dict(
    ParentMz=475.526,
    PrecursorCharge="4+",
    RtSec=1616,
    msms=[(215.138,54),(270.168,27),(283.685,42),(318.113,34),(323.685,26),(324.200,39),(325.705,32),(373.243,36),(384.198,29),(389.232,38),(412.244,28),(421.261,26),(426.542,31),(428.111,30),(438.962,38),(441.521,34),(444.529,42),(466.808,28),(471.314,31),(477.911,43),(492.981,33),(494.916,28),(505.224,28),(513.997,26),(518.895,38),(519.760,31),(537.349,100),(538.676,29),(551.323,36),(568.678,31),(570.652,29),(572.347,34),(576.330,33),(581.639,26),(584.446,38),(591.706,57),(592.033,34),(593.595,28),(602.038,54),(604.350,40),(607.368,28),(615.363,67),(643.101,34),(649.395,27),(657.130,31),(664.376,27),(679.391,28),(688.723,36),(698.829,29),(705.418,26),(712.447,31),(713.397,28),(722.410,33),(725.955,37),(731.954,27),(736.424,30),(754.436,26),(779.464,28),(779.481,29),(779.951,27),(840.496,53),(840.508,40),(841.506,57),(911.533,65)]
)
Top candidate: LTKNFAAELAPKNIRVN
ID confidence: 90%
PTMs: none
Elemental formula: C85H143N25O24
Monoisotopic mass: 1898.0738 Da
Share of listed intensity explained: 14%
Cleavages seen: 5 of 16
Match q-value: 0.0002
Source protein: Dehydrogenase/reductase SDR family member 4 (Dhrs4, Q99LB2)
Position in protein: 193-209
Protein's organism: Mus musculus
Peak identities:
615.363  y5
911.533  y8
215.138  b2
604.350  b5
840.508  y7
713.397  y13-NH3 2+
412.244  y7-NH3 2+

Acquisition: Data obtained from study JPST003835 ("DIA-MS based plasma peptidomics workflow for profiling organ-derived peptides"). Species of origin: Mus musculus. The peptides were measured without protease digestion. These spectra were measured on timsTOF HT.